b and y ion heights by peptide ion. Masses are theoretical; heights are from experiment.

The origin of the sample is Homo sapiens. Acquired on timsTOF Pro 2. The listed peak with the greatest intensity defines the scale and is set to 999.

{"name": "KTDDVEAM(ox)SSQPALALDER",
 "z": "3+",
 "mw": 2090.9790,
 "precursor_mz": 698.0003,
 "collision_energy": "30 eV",
 "mass_to_charge": [304.16,345.18,380.18,419.19,442.75,453.70,460.20,497.21,506.77,532.27,540.73,550.29,559.27,593.81,603.31,604.76,653.28,688.31,688.80,702.84,716.39,745.35,759.35,780.86,787.43,816.90,837.41,884.48,906.39,993.42,1012.54,1080.45,1099.57,1186.61,1208.51,1376.60],
 "rel_int": [50,128,212,93,254,255,132,135,92,336,137,139,86,101,341,196,128,265,145,191,286,200,217,238,210,109,153,999,168,124,154,179,59,44,156,21],
 "annotation": ["y2+","b3+","b7++","y3+","y8++","b8++","b4+","b9++","y9++","y4+","b10++","y10++","b5+","y11++","y5+","b11++","b12++","b6+","b13++","y13++","y6+","b14++","b7+","b15++","y7+","y15++","b16++","y8+","b8+","b9+","y9+","b10+","y10+","y11+","b11+","b13+"]}

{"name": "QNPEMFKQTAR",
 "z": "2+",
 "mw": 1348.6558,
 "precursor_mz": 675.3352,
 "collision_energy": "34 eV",
 "mass_to_charge": [243.11,475.26,603.36,750.43,881.47,1010.51,1107.56],
 "rel_int": [277,891,999,855,120,120,277],
 "annotation": ["b2+","y4+","y5+","y6+","y7+","y8+","y9+"]}

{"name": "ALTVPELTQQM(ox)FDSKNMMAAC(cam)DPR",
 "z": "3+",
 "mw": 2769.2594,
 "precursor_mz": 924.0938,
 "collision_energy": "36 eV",
 "mass_to_charge": [272.17,286.18,385.24,547.23,611.34,618.27,689.30,820.34,825.47,909.38,973.40,975.97,1023.93,1080.47,1081.59,1144.99,1193.52,1193.52,1243.05,1250.05,1293.58],
 "rel_int": [725,877,615,347,378,262,177,390,231,396,402,292,201,128,305,372,999,627,414,299,244],
 "annotation": ["y2+","b3+","b4+","y4+","b6+","y5+","y6+","y7+","b8+","y15++","y16++","b17++","y17++","y18++","b10+","y19++","y20++","y10+","y21++","b22++","y22++"]}

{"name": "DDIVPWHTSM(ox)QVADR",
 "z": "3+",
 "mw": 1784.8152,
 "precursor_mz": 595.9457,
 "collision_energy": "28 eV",
 "mass_to_charge": [231.06,290.15,344.15,361.18,443.21,460.25,530.75,588.31,623.79,663.79,672.31,713.33,721.85,735.35,778.39,822.38,863.40,923.43,1060.48,1343.62],
 "rel_int": [180,141,481,122,429,163,218,187,165,101,999,146,683,79,288,120,98,57,108,50],
 "annotation": ["b2+","y2+","b3+","y3+","b4+","y4+","y9++","y5+","y10++","b11++","y11++","b12++","y12++","y6+","y13++","y7+","b7+","y8+","y9+","y11+"]}

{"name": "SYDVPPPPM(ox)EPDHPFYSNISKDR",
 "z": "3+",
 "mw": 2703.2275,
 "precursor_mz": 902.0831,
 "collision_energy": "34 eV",
 "mass_to_charge": [366.13,465.20,562.25,659.30,1023.47,1072.00,1120.53],
 "rel_int": [639,761,336,188,459,712,999],
 "annotation": ["b3+","b4+","b5+","b6+","y17++","y18++","y19++"]}

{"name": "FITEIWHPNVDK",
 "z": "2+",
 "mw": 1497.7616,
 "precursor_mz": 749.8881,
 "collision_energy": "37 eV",
 "mass_to_charge": [361.21,362.21,491.25,572.30,604.33,709.36,790.41,895.44,927.47,1008.53,1137.57,1138.57,1238.62],
 "rel_int": [999,724,795,550,530,846,245,296,357,418,347,591,173],
 "annotation": ["y3+","b3+","b4+","y5+","b5+","y6+","b6+","y7+","b7+","y8+","y9+","b9+","y10+"]}

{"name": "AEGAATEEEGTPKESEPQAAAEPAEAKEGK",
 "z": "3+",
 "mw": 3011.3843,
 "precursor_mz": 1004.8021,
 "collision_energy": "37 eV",
 "mass_to_charge": [501.23,586.30,829.44,888.36,956.92,983.99,992.44,1029.52,1256.59,1342.63],
 "rel_int": [445,999,739,271,760,467,543,727,684,478],
 "annotation": ["b6+","y12++","y8+","b9+","b19++","y19++","b20++","y10+","y24++","y26++"]}

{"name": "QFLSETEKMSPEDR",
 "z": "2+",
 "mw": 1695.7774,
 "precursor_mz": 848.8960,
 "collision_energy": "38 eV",
 "mass_to_charge": [276.13,389.22,516.24,603.27,605.29,706.34,734.31,835.38,862.41,963.48,991.45,1092.50,1094.52,1181.55,1221.54,1308.57,1421.66],
 "rel_int": [583,519,602,999,340,352,314,480,403,160,474,314,64,397,179,500,295],
 "annotation": ["b2+","b3+","y4+","y5+","b5+","b6+","y6+","b7+","y7+","b8+","y8+","y9+","b9+","b10+","y10+","y11+","y12+"]}

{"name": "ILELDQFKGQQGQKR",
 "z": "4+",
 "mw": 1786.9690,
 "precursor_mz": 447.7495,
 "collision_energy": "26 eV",
 "mass_to_charge": [216.14,227.18,303.21,401.22,431.27,465.27,488.29,538.80,602.83,616.35,660.34,716.89,744.41,781.41,801.43,929.53,1076.60],
 "rel_int": [364,185,31,346,157,264,229,132,496,148,760,999,132,691,550,179,226],
 "annotation": ["y3++","b2+","y2+","y7++","y3+","y8++","y4+","y9++","y10++","y5+","y11++","y12++","y6+","y13++","y7+","y8+","y9+"]}

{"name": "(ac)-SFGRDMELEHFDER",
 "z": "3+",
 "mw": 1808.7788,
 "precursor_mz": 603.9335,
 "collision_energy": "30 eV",
 "mass_to_charge": [304.16,352.16,419.19,473.22,489.72,566.26,603.27,605.27,622.77,660.78,696.31,703.32,736.31,753.82,767.34,818.34,832.36,865.35,945.44,978.43,1074.49,1107.48],
 "rel_int": [323,596,631,449,141,999,303,969,141,272,232,626,187,651,454,237,368,202,267,328,202,515],
 "annotation": ["y2+","y5++","y3+","y7++","b8++","y4+","y9++","b5+","b10++","y10++","b11++","y5+","b6+","b12++","y12++","b13++","y6+","b7+","y7+","b8+","y8+","b9+"]}

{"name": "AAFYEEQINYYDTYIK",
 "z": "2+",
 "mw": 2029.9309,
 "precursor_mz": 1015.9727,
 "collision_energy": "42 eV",
 "mass_to_charge": [260.20,290.15,423.26,453.21,524.31,582.26,639.33,711.30,802.40,839.36,952.44,965.46,1066.48,1079.50,1192.59,1229.55,1320.65,1449.69,1507.64,1578.73],
 "rel_int": [484,905,507,320,406,390,500,804,757,546,890,289,78,999,476,328,414,507,78,78],
 "annotation": ["y2+","b3+","y3+","b4+","y4+","b5+","y5+","b6+","y6+","b7+","b8+","y7+","b9+","y8+","y9+","b10+","y10+","y11+","b12+","y12+"]}

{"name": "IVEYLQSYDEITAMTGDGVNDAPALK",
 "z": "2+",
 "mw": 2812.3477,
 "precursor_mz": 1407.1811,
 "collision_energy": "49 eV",
 "mass_to_charge": [342.20,428.29,499.32,614.35,618.35,728.39,746.41,833.44,884.48,999.51,1056.53,1111.53,1157.58,1353.66,1359.66,1460.70,1656.78],
 "rel_int": [999,860,846,846,736,291,930,527,375,319,430,389,513,749,402,402,361],
 "annotation": ["b3+","y4+","y5+","y6+","b5+","y7+","b6+","b7+","y9+","y10+","y11+","b9+","y12+","b11+","y14+","y15+","b14+"]}